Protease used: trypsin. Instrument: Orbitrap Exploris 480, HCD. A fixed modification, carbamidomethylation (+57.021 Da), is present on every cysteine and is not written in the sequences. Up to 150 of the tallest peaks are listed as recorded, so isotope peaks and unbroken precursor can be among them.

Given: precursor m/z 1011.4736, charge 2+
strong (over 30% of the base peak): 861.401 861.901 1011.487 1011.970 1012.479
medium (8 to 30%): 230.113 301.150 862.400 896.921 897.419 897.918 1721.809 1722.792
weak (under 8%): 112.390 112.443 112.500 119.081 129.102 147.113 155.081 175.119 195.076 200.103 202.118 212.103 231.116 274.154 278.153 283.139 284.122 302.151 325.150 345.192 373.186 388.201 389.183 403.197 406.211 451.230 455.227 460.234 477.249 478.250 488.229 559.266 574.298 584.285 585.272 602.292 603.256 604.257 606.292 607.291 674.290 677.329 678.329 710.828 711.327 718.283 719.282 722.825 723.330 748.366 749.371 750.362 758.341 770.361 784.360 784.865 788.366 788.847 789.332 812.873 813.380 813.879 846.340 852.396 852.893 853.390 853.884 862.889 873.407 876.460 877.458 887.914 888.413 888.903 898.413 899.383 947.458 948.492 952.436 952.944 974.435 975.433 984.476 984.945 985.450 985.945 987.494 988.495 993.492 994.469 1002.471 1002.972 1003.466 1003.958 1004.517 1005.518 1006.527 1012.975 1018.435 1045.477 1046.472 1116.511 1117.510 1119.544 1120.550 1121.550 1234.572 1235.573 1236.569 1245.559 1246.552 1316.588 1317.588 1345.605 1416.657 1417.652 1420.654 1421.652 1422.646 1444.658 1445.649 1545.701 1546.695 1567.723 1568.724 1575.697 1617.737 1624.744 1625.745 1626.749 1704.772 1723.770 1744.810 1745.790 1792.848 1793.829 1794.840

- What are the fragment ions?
  147.113 (y_1), 278.153 (y_2), 406.211 (y_3), 477.249 (y_4), 606.292 (y_5), 677.329 (y_6), 748.366 (y_7), 876.460 (y_8), 1004.517 (y_9), 1119.544 (y_10), 1234.572 (y_11), 1420.654 (y_12), 710.828 (y_12(2+)), 1567.723 (y_13), 784.360 (y_13(2+)), 1624.744 (y_14), 812.873 (y_14(2+)), 1721.809 (y_15), 861.401 (y_15(2+)), 1792.848 (y_16), 896.921 (y_16(2+)), 230.113 (b_2), 301.150 (b_3), 455.227 (b_5), 602.292 (b_6), 788.366 (b_7), 1018.435 (b_9), 1345.605 (b_12), 1416.657 (b_13), 1545.701 (b_14), 1744.810 (b_16), 129.102 (y_1-18), 388.201 (y_3-18), 389.183 (y_3-17), 987.494 (y_9-17), 1704.772 (y_15-17), 852.396 (y_15-18(2+)), 852.893 (y_15-17(2+)), 887.914 (y_16-18(2+)), 888.413 (y_16-17(2+)), 952.436 (y_17-17(2+)), 212.103 (b_2-18), 283.139 (b_3-18), 284.122 (b_3-17), 584.285 (b_6-18), 585.272 (b_6-17), 770.361 (b_7-18), 202.118 (a_2), 574.298 (a_6), 1002.471 (parent-18(2+)), 155.081 (PG internal), 200.103 (QA internal), 302.151 (PGF internal), 373.186 (APGF internal), 488.229 (PGFW internal), 603.256 (PGFWD internal), 718.283 (PGFWDD internal), 231.116 (b_2+i), 478.250 (y_4+i), 604.257 (PGFWD internal+i), 607.291 (y_5+i), 678.329 (y_6+i), 711.327 (y_12(2+)+i), 719.282 (PGFWDD internal+i), 749.371 (y_7+i), 784.865 (y_13(2+)+i), 813.380 (y_14(2+)+i), 813.879 (y_14(2+)+2i), 853.390 (y_15-17(2+)+i), 853.884 (y_15-17(2+)+2i), 861.901 (y_15(2+)+i), 862.400 (y_15(2+)+2i), 877.458 (y_8+i), 897.419 (y_16(2+)+i), 897.918 (y_16(2+)+2i), 898.413 (y_16(2+)+3i), 952.944 (y_17-17(2+)+i), 988.495 (y_9-17+i), 1002.972 (parent-18(2+)+i), 1003.466 (parent-18(2+)+2i), 1005.518 (y_9+i), 1006.527 (y_9+2i), 1120.550 (y_10+i), 1121.550 (y_10+2i), 1235.573 (y_11+i), 1236.569 (y_11+2i), 1417.652 (b_13+i), 1421.652 (y_12+i), 1422.646 (y_12+2i), 1546.695 (b_14+i), 1568.724 (y_13+i), 1625.745 (y_14+i), 1626.749 (y_14+2i)

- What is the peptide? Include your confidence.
  TQAPGFWDDQKAAEAQMK
P(correct): 99%

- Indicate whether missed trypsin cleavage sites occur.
  1 left uncut: after K11.

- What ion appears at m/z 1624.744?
  That peak, m/z 1624.744, is y_14: the last 14 residues (GFWDDQKAAEAQMK), charge 1+.

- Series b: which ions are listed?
  b2, b3, b5, b6, b7, b9, b12, b13, b14 and b16.

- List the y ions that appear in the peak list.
  y1, y2, y3, y4, y5, y6, y7, y8, y9, y10, y11, y12, y13, y14, y15 and y16.